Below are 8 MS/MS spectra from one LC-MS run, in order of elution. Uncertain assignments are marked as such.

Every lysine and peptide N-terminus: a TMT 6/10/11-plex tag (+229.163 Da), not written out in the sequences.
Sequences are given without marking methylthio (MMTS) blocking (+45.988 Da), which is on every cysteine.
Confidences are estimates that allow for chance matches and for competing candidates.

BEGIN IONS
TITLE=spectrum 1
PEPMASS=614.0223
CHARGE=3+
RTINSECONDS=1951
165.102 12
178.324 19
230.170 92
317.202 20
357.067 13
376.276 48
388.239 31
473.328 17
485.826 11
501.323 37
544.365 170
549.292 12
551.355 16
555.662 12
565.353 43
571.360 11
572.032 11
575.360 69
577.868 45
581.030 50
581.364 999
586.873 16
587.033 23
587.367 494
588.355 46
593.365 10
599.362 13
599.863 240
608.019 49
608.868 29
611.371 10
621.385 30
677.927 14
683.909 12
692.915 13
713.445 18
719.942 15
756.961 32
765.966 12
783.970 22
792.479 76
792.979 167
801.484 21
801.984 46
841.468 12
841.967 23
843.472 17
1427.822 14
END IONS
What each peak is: {"y1 +K": 376.276, "y3 +PA": 544.365, "b1 +S": 317.202, "b2 +A": 388.239, "b3 +L": 501.323, "b4 +S": 588.355, "b7 2+ +PSK": 565.353, "y5-H3PO4 2+": 485.826, "y7-H3PO4 2+": 577.868, "y8-H3PO4 2+": 621.385, "y9-H3PO4 2+": 677.927, "y10-H3PO4 2+": 713.445, "b8-H3PO4 2+": 599.863, "b10-H3PO4 2+": 683.909, "a3": 473.328, "prec-H3PO4 3+": 581.364, "prec-H2O 3+": 608.019, "whole tag": 230.170}
Matches: {"SALSPSKS(+79.97)PAK": 0.99}
Formula: C70[13C]12H142N16[15N]3O25P
Matched intensity: 60%
From protein: E3 SUMO-protein ligase RanBP2 (Ranbp2, Q9ERU9)

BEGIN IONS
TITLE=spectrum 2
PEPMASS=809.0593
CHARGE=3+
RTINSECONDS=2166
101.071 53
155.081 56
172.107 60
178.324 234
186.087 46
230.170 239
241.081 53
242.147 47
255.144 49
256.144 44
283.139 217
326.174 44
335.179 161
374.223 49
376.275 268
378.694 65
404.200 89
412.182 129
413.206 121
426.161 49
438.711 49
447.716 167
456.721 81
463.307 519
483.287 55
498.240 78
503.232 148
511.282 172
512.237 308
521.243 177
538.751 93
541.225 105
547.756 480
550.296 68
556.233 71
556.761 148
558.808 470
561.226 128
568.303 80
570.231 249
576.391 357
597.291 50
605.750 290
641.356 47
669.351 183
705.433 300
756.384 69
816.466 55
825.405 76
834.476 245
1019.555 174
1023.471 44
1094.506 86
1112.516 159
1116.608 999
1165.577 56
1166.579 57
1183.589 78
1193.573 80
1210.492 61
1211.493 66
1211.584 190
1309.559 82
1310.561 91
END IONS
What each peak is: {"y1 +K": 376.275, "y2 +S": 463.307, "y3 +L": 576.391, "y4 +E": 705.433, "y5 +E": 834.476, "y7 +GQ": 1019.555, "y8 +P": 1116.608, "y8 2+": 558.808, "b2 +GS": 374.223, "b3 +H": 511.282, "b3 2+": 256.144, "b4 +G": 568.303, "b5 +T": 669.351, "b5 2+": 335.179, "b6 +S": 756.384, "b6 2+": 378.694, "b9 2+ +S(+79.97)SE": 570.231, "b10 +A": 1210.492, "b10 2+": 605.750, "b11 +V": 1309.559, "y5-H2O": 816.466, "b4-H2O": 550.296, "b5-H2O 2+": 326.174, "b7-H3PO4": 825.405, "b7-H3PO4 2+": 413.206, "b8-H3PO4 2+": 456.721, "b9-H3PO4 2+": 521.243, "b9-H2O 2+": 561.226, "b10-H3PO4": 1112.516, "b10-H3PO4 2+": 556.761, "b11-H3PO4": 1211.584, "a3": 483.287, "a5": 641.356, "internal PG": 155.081, "internal GQ": 186.087, "internal PGQ": 283.139, "internal PGQE": 412.182, "internal PGQEE": 541.225, "imm Q": 101.071, "whole tag": 230.170, "b10 iso1": 1211.493, "b11 iso1": 1310.561}
Matches: {"GSHGTSS(+79.97)SEAVPGQEELSK": 0.90, "GSHGTSSS(+79.97)EAVPGQEELSK": 0.05}
Formula: C92[13C]8H164N25[15N]2O40P
Matched intensity: 75%
From protein: Rab11 family-interacting protein 5 (Rab11fip5, Q8R361)

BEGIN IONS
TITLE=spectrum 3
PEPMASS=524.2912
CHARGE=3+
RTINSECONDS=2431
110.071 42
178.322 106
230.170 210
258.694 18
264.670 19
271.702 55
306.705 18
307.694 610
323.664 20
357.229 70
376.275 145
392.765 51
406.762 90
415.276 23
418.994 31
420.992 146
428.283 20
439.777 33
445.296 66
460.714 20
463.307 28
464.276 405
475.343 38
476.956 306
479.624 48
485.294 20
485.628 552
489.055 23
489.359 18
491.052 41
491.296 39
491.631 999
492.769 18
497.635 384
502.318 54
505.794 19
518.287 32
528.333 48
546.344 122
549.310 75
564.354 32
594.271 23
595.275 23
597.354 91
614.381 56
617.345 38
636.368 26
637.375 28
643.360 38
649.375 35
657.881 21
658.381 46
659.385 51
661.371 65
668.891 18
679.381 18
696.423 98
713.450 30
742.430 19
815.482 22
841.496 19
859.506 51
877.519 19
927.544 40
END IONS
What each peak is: {"y1 +K": 376.275, "y2 +S": 463.307, "b3 +RLD": 614.381, "b3 2+": 307.694, "b4 +V": 713.450, "b4 2+": 357.229, "b5 2+ +V": 406.762, "b6 +D": 927.544, "b6 2+": 464.276, "y2-H2O": 445.296, "y3-H3PO4": 546.344, "y4-H3PO4": 661.371, "y6-H3PO4": 859.506, "b3-NH3": 597.354, "b4-NH3": 696.423, "b7-H3PO4 2+": 505.794, "b8-H3PO4 2+": 549.310, "prec-H3PO4 3+": 491.631, "prec-H2O 3+": 518.287, "whole tag": 230.170}
Matches: {"RLDVVDT(+79.97)SK": 0.95, "RLDVVDTS(+79.97)K": 0.05}
Formula: C59[13C]8H118N15[15N]2O23P
Matched intensity: 55%
From protein: Titin (Ttn, A2ASS6)

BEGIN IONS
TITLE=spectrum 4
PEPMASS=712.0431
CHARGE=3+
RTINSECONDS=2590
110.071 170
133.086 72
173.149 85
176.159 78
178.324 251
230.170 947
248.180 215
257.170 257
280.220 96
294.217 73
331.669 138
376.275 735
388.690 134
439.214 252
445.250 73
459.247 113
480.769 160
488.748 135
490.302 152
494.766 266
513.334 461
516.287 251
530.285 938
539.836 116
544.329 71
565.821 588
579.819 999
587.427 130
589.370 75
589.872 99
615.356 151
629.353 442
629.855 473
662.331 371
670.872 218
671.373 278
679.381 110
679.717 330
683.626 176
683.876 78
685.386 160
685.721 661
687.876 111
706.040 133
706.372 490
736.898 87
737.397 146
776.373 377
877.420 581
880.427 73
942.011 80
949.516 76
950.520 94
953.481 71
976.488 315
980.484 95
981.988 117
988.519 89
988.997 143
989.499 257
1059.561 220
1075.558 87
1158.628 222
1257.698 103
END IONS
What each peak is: {"y1 +K": 376.275, "y2 +H": 513.334, "y2 2+": 257.170, "y3 +C": 662.331, "y3 2+": 331.669, "y4 +N": 776.373, "y4 2+": 388.690, "y5 +T": 877.420, "y5 2+": 439.214, "y6 +V": 976.488, "y6 2+": 488.748, "y7 +V": 1075.558, "b1 +K": 587.427, "b1 2+": 294.217, "b3 2+ +SY(+79.97)": 459.247, "b4 +A": 988.519, "b4 2+": 494.766, "b5 +A": 1059.561, "b5 2+": 530.285, "b6 +V": 1158.628, "b6 2+": 579.819, "b7 +V": 1257.698, "b7 2+": 629.353, "b9 2+ +TN": 736.898, "b8-H2O 2+": 670.872, "prec-H3PO4 3+": 679.381, "prec-H2O 3+": 706.040, "prec-NH3 3+": 706.372, "imm H": 110.071, "whole tag": 230.170, "b7 2+ iso1": 629.855, "b8-H2O 2+ iso1": 671.373, "b9 2+ iso1": 737.397}
Matches: {"KSY(+79.97)AAVVTNCHK": 0.99}
Formula: C82[13C]12H156N20[15N]3O26PS2
Matched intensity: 67%

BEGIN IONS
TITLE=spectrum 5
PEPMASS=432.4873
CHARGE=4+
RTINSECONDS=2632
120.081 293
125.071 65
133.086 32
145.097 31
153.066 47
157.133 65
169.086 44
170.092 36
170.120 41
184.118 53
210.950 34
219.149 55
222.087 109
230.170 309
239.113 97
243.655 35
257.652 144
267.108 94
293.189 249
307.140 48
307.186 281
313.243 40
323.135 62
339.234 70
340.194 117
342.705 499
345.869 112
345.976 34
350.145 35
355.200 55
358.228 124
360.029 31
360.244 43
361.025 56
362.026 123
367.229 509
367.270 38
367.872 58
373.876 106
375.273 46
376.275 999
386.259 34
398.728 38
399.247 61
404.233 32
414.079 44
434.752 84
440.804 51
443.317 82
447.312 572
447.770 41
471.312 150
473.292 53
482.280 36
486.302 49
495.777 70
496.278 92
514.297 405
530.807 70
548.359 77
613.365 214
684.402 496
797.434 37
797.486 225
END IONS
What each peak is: {"y1 +K": 376.275, "y2 +A": 447.312, "y3 +T": 548.359, "b1 +H": 367.229, "b1 2+": 184.118, "b2 +F": 514.297, "b2 2+": 257.652, "b3 +V": 613.365, "b3 2+": 307.186, "b4 +A": 684.402, "b4 2+": 342.705, "b5 +L": 797.486, "b5 2+": 399.247, "a1": 339.234, "a2": 486.302, "imm F": 120.081, "whole tag": 230.170}
Matches: {"HFVALS(+79.97)TNTAK": 0.70, "HFVALST(+79.97)NTAK": 0.30}

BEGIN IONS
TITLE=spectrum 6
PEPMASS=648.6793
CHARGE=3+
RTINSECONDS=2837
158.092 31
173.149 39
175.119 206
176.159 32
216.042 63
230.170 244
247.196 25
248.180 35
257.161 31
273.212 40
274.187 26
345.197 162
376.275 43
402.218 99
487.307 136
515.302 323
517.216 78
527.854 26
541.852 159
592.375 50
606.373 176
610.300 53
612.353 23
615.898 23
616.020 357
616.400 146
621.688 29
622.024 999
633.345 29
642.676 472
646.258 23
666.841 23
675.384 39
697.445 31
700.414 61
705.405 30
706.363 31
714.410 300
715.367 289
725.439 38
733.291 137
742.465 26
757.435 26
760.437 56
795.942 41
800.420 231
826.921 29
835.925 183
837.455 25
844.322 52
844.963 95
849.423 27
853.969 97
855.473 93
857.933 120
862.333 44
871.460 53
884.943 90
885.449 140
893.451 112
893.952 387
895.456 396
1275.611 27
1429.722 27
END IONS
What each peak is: {"y1 +R": 175.119, "y2 +V": 274.187, "y3 +Y(+79.97)": 517.216, "y4 +E": 646.258, "y5 +S": 733.291, "y6 +E": 862.333, "y7 2+ +K": 610.300, "y8 2+ +L": 666.841, "y9 +P": 1429.722, "y9 2+": 715.367, "y11 2+ +GL": 800.420, "b1 +D": 345.197, "b2 +G": 402.218, "b3 +L": 515.302, "b4 +P": 612.353, "b5 +L": 725.439, "b6 2+ +K": 541.852, "b7 2+ +E": 606.373, "b9 2+ +SE": 714.410, "b10 2+ +Y(+79.97)": 835.925, "y1-NH3": 158.092, "y2-NH3": 257.161, "y6-H2O": 844.322, "y9-H2O 2+": 706.363, "b9-H2O 2+": 705.405, "b10-H2O 2+": 826.921, "a3": 487.307, "a5": 697.445, "prec-H3PO4 3+": 616.020, "prec-H2O 3+": 642.676, "imm Y(ph)": 216.042, "whole tag": 230.170}
Matches: {"DGLPLKESEY(+79.97)VR": 0.99}
Formula: C78[13C]8H141N18[15N]2O28P
Matched intensity: 55%
From protein: Titin (Ttn, A2ASS6)

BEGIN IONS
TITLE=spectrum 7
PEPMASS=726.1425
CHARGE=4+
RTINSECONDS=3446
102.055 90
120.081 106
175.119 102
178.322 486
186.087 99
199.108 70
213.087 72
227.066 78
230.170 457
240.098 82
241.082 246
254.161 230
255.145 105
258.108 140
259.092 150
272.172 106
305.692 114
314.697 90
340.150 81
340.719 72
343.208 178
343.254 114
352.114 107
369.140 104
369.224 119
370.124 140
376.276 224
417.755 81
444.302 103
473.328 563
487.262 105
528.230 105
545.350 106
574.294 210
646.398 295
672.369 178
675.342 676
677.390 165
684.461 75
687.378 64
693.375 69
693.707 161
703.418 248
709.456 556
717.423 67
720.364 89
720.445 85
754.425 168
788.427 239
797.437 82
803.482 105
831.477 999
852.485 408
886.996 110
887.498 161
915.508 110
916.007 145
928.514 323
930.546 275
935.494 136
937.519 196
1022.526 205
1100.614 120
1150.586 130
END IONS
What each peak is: {"y1 +R": 175.119, "y2 +P": 272.172, "y4 +TN": 487.262, "y5 +S": 574.294, "y6 +T": 675.342, "y7 +I": 788.427, "y8 +F": 935.494, "y9 +S": 1022.526, "y11 +GA": 1150.586, "y12 2+ +K": 754.425, "y14 2+ +PV": 852.485, "b1 +L": 343.254, "b2 +T": 444.302, "b3 +T": 545.350, "b4 +T": 646.398, "b5 +G": 703.418, "b6 +Q": 831.477, "b7 +V": 930.546, "y2-H2O": 254.161, "y2-NH3": 255.145, "y15-H3PO4 2+": 886.996, "y16-H3PO4 2+": 937.519, "b9-H3PO4": 1100.614, "a6": 803.482, "internal GQ": 186.087, "imm F": 120.081, "whole tag": 230.170, "y15-H3PO4 2+ iso1": 887.498}
Matches: {"LTTTGQVTS(+79.97)PVKGASFITSTNPR": 0.98}
Formula: C118[13C]8H212N31[15N]2O42P
Matched intensity: 53%
From protein: DNA ligase 3 (Lig3, P97386)

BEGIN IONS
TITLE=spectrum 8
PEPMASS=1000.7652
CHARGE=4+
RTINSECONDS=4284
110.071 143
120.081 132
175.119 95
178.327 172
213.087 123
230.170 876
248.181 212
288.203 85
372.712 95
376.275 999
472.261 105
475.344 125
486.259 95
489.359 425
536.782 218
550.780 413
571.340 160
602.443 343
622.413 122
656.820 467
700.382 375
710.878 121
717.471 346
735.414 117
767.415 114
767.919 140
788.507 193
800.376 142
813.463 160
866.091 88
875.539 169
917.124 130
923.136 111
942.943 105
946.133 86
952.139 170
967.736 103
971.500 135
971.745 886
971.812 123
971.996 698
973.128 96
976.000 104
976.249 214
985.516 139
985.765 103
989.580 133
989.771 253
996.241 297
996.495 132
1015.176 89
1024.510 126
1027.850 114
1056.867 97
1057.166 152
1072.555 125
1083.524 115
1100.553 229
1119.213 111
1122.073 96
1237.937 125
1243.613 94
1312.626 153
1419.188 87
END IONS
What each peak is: {"y1 +K": 376.275, "y2 +L": 489.359, "b6 2+": 486.259, "b7 +E": 1100.553, "b7 2+": 550.780, "b9 +PD": 1312.626, "b9 2+": 656.820, "b12 2+ +GTE": 800.376, "b15 2+ +VAD": 942.943, "b7-NH3": 1083.524, "a7": 1072.555, "prec-NH3 4+": 996.495, "whole tag": 230.170}
Matches: {"QREEQAEPDGTEVADKAGYLM(+15.99)GLNSAEM(+15.99)LK": 0.60}

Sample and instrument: The sample material stems from Mus musculus. The study asks how the natural compound Corylin delays aging in mice, using proteome, phosphoproteome and lysine acetylome profiling of quadriceps, kidney and liver from male and female mice. Young, aged, and aged Corylin-treated mice are compared, with samples multiplexed by TMT 10-plex labeling alongside a pooled reference channel. These runs are the phosphoproteome part. Experimental condition: strain: C57BL/6J; material: quadriceps muscle; extract: TiO2 phosphopeptide enrichment (acetyl-lysine flow-through); sex: female; mixed groups: young, aged, aged + Corylin, pooled reference. Digestion of the proteins employed trypsin. Instrument of acquisition: Orbitrap Fusion Lumos.